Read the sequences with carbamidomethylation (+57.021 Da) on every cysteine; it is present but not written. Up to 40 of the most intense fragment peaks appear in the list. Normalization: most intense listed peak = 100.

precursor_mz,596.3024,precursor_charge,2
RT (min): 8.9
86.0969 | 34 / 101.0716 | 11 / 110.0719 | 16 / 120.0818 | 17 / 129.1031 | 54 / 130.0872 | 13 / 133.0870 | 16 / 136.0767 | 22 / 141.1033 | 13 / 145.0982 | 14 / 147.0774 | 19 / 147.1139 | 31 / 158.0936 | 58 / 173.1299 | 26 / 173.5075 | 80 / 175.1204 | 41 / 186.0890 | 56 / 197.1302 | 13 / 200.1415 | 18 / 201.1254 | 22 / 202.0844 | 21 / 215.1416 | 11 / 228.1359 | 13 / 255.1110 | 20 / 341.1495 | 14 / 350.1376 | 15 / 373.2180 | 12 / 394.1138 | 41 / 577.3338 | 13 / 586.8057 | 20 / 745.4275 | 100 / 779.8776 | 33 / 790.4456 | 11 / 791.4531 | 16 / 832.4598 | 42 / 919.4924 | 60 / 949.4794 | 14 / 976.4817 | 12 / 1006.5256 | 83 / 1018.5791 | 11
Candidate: NASSSPASITTR (0.90)
Modified residues: none
Molecular formula: C47H82N16O20
Error: +0.9 ppm
Bond coverage: 6 of 11
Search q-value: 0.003
Specificity: one end was not made by the enzyme
Residues the ladder does not order: N1-A2, P6-A7, S8-T11
Ions assigned: 745.4275 [y_7] | 1006.5256 [y_10] | 919.4924 [y_9] | 158.0936 [a_2] | 186.0890 [b_2] | 832.4598 [y_8] | 175.1204 [y_1] | 86.0969 [imm(L/I)] | 173.1299 [internal SI-CO] | 201.1254 [internal SI] | 255.1110 [b_3-H2O] | 577.3338 [y_5] | 197.1302 [internal IT-H2O] | 373.2180 [y_7++] | 215.1416 [internal IT]

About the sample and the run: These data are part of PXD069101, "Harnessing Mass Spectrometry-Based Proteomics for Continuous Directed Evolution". The sample originates from Saccharomyces cerevisiae. Conditions of this sample: method: nano C18 LC, Orbitrap Fusion DDA, label-free. Proteolytic enzyme: trypsin. Precursor fragmentation: HCD.